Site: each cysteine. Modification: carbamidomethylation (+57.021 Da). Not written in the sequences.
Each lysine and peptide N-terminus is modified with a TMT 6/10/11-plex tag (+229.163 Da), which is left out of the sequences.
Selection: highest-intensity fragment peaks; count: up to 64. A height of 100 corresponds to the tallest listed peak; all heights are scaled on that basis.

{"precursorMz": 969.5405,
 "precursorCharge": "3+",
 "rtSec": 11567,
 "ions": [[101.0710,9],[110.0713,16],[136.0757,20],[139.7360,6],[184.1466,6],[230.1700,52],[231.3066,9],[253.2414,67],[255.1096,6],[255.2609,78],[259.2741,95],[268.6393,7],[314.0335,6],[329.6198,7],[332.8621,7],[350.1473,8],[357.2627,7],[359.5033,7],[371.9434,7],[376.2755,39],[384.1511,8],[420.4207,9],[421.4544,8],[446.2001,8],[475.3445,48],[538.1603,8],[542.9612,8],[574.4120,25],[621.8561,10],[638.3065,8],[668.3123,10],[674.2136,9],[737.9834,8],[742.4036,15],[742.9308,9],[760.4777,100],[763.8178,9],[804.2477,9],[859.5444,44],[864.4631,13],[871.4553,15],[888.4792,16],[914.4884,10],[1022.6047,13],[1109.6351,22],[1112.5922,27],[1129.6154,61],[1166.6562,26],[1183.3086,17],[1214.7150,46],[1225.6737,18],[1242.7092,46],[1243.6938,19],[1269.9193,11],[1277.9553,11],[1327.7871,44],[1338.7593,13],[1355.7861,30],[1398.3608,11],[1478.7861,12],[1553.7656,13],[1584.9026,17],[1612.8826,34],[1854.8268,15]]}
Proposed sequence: MLREELQLLQEQGSYVGEVVK
Conf.: confident
Elemental formula: C123[13C]8H218N30[15N]2O39S
Theoretical neutral mass: 2905.5989 Da
Precursor mass error: +0.3 ppm
Matched intensity: 57%
Bond coverage: 13 of 20
Species: Mytilus galloprovincialis
Precursor neutral mass: 2905.600 Da
Stretches of unproven order: M1-E5, L6-Q7, Q10-E11, G17-E18
Fragment assignments: 760.48: y5, 1129.62: b7, 230.17: whole tag, 475.34: y2, 1214.72: a8, 1242.71: b8, 859.54: y6, 1327.79: a9, 376.28: y1, 1612.88: b11, 1355.79: b9, 1112.59: b7-17, 1166.66: y9, 574.41: y3, 1109.64: y8, 136.08: Y immonium, 1225.67: b8-17, 1584.90: a11, 888.48: b5, 742.40: b4-17, 871.46: b5-17, 1022.60: y7, 1338.76: b9-17, 621.86: b8(2+), 101.07: Q immonium

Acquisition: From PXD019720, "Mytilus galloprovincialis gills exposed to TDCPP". Species of origin: Mytilus galloprovincialis. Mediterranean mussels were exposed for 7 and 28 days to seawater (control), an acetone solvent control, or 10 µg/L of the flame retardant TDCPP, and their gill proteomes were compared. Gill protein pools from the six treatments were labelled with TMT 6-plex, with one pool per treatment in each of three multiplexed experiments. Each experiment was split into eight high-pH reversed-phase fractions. The sample: run type: fraction series; material: gills; mixed conditions: control, solvent control (acetone) and TDCPP 10 µg/L at 7 and 28 days; extract: high pH reversed-phase peptide fraction; fraction: fraction 5. The digest was prepared with trypsin. Acquired on LTQ Orbitrap Elite.